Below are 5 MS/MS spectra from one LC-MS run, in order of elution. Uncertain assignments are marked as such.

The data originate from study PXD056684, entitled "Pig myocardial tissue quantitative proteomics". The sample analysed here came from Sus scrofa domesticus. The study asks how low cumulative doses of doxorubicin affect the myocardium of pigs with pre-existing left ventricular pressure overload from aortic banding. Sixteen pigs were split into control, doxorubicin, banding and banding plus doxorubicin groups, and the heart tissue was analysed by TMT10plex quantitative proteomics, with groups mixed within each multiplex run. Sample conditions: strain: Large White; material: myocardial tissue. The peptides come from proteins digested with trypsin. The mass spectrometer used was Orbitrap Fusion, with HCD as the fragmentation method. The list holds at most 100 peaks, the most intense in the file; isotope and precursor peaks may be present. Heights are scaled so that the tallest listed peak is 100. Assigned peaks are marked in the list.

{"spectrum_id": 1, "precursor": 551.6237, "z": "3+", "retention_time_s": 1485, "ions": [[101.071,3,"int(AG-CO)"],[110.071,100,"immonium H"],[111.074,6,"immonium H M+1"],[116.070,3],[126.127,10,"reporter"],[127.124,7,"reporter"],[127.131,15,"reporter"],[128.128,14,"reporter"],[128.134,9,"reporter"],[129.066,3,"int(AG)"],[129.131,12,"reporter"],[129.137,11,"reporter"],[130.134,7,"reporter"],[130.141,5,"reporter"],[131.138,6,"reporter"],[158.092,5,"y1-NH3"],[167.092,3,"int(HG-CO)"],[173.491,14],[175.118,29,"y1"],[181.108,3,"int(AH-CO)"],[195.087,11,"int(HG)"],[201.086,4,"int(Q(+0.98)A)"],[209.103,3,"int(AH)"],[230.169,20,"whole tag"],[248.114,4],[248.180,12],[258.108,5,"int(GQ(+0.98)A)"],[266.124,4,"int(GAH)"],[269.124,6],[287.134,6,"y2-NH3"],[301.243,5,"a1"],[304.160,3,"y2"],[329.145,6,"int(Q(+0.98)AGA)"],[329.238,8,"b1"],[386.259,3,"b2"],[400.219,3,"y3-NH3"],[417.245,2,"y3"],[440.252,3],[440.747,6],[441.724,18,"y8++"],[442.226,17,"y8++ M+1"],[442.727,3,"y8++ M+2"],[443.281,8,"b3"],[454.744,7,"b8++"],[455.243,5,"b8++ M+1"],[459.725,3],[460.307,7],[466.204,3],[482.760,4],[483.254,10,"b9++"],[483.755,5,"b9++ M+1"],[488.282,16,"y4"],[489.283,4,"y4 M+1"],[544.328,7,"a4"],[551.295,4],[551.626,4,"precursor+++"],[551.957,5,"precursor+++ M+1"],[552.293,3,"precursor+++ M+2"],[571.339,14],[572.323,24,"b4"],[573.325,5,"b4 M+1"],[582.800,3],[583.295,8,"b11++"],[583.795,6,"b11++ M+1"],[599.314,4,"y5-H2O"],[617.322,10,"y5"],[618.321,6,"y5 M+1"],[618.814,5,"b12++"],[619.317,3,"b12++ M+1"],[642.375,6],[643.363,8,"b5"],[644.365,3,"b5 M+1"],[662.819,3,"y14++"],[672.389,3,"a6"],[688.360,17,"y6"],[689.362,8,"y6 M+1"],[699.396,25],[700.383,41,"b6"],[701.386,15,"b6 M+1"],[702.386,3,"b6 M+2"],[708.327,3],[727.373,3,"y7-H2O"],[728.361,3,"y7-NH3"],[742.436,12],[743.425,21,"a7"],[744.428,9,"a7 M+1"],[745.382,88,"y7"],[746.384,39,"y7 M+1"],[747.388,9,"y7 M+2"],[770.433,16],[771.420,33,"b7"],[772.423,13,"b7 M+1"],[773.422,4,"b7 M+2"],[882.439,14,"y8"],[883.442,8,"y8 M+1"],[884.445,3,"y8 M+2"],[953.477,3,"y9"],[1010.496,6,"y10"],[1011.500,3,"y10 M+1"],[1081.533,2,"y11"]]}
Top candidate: (+229.16)-VGGQ(+0.98)AGAHGAEALER 99%

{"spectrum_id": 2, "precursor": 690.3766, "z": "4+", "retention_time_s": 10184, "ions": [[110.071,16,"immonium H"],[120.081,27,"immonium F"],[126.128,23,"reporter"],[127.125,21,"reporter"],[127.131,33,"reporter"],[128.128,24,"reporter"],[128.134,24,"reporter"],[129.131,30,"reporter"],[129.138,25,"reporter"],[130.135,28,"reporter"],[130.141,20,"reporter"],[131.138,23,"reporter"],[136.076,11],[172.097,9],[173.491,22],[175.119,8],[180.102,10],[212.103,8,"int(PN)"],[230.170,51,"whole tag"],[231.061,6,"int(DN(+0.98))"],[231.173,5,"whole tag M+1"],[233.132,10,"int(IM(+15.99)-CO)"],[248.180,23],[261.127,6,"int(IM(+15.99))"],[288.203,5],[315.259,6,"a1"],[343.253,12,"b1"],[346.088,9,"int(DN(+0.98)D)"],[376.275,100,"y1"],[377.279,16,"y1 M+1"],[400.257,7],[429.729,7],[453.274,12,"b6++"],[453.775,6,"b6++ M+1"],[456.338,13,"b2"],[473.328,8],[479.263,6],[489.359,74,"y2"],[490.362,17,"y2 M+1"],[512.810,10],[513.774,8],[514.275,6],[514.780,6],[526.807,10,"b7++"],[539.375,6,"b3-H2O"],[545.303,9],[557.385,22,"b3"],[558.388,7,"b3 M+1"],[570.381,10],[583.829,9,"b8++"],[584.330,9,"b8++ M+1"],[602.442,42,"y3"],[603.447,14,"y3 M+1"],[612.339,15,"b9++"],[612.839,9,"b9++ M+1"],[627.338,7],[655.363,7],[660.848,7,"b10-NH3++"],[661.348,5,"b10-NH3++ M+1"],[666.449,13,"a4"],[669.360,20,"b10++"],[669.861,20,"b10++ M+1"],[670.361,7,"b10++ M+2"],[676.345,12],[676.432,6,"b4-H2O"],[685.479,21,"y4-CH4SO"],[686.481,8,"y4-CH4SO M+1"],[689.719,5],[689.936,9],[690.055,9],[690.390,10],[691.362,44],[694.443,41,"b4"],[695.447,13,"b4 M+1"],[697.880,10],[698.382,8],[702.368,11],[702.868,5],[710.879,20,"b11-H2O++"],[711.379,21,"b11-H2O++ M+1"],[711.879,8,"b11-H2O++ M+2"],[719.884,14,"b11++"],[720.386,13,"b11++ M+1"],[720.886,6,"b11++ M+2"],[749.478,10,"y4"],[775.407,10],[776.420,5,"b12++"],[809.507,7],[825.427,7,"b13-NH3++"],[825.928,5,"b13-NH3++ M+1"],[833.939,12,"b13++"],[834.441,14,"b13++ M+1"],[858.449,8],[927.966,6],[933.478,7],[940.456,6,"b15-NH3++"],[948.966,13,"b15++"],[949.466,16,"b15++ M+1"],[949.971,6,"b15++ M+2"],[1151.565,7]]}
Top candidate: (+229.16)-IITHPNFNGNTLDN(+0.98)DIM(+15.99)LIK(+229.16) 95%

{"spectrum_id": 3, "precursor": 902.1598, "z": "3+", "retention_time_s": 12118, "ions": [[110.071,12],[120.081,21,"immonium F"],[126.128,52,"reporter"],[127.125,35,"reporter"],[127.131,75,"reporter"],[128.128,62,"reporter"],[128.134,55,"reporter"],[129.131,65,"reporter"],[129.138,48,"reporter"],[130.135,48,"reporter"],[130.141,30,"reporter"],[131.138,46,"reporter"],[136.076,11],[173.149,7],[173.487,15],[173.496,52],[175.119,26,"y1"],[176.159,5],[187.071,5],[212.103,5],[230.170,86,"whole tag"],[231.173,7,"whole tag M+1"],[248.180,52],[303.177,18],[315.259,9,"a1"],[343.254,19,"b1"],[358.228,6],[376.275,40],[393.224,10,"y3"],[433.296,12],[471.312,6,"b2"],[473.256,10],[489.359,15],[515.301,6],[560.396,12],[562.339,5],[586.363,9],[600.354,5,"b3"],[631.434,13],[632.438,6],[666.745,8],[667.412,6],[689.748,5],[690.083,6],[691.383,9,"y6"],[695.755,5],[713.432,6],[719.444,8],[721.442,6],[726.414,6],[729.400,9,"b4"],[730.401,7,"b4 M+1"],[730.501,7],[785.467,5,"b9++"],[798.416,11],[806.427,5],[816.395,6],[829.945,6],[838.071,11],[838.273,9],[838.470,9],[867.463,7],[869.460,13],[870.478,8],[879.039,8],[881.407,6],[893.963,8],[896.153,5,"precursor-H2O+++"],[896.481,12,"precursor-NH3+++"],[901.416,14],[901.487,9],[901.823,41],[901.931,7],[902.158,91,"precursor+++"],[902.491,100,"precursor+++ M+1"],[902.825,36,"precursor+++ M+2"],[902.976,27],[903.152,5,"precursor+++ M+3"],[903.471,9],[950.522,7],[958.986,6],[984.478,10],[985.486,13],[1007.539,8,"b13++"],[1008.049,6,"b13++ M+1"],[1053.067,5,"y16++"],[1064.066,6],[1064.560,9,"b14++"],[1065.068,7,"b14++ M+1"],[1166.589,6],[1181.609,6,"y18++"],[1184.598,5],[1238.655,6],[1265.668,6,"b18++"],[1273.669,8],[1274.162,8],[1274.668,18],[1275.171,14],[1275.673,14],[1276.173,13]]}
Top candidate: (+229.16)-LQEEIQLK(+229.16)EEAEN(+0.98)NLAAFR 70%; or (+229.16)-LQEEIQ(+0.98)LK(+229.16)EEAENNLAAFR 15%; or (+229.16)-LQEEIQLK(+229.16)EEAENNLAAFR with an M+1 precursor 10%

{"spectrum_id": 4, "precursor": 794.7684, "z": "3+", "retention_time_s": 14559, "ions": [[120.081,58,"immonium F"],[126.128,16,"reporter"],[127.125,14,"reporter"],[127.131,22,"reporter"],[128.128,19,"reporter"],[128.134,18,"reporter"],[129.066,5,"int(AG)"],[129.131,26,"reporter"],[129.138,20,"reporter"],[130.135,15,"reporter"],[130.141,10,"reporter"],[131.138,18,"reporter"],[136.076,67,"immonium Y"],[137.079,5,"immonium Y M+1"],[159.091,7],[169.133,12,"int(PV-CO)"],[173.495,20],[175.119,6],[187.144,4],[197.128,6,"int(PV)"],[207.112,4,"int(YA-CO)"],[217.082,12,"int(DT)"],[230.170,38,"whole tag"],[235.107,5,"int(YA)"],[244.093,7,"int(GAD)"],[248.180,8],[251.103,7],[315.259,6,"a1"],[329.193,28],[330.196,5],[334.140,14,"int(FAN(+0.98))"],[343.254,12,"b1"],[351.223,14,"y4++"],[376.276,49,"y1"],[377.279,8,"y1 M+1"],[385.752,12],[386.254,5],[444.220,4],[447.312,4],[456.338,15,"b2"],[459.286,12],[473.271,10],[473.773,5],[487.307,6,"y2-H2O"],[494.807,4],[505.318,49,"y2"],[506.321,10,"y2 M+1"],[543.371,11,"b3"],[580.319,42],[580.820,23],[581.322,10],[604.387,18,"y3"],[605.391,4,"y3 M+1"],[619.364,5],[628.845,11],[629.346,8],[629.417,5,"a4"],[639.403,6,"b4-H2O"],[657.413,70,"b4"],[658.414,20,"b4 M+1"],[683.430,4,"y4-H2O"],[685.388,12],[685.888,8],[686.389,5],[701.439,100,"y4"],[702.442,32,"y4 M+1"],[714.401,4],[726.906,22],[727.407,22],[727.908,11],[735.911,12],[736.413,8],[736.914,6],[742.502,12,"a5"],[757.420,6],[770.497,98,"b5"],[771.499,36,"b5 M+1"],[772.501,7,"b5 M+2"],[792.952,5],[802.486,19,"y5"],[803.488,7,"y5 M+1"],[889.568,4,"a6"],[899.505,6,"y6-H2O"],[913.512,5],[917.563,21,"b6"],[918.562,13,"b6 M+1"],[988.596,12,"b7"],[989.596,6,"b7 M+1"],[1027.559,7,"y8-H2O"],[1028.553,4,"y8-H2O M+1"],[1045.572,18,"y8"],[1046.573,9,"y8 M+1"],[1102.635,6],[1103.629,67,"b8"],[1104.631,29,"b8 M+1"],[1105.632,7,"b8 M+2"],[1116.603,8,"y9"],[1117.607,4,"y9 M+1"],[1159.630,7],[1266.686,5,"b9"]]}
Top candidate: (+229.16)-LLSNLFAN(+0.98)YAGADTPVEK(+229.16) 99%

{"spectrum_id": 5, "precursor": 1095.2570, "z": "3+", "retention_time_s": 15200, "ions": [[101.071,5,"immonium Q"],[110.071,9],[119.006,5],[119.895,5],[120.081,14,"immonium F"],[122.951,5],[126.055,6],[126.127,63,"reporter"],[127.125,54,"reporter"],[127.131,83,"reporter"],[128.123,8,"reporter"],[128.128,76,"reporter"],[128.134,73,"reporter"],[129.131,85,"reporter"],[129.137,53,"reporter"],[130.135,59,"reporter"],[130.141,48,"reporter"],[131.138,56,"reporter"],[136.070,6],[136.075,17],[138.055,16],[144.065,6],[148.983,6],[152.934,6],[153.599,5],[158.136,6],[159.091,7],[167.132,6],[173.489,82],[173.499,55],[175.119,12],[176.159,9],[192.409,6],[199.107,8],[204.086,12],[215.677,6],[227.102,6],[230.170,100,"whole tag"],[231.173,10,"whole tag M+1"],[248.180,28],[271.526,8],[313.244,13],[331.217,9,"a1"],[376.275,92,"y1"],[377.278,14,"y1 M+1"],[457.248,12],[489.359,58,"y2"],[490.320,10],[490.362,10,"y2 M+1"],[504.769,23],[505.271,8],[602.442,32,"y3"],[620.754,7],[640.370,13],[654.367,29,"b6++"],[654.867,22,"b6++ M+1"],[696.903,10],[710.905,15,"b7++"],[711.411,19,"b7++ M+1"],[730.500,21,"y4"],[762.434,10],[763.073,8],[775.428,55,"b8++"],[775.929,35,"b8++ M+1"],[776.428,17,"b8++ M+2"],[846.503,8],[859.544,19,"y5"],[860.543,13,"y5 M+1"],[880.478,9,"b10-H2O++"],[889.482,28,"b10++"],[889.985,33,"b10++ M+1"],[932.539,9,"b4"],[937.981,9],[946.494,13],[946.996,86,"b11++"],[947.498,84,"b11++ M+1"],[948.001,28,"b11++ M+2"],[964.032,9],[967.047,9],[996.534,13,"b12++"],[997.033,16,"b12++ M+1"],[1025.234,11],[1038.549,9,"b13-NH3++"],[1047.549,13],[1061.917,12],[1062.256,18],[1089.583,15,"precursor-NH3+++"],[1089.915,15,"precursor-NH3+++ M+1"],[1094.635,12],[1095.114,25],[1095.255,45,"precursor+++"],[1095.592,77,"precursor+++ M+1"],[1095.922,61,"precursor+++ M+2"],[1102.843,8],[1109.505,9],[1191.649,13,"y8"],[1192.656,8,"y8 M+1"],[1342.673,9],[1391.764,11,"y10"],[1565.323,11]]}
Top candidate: (+229.16)-EK(+229.16)SEFK(+100.02)LELDDVTSNMEQIIK(+229.16) 80%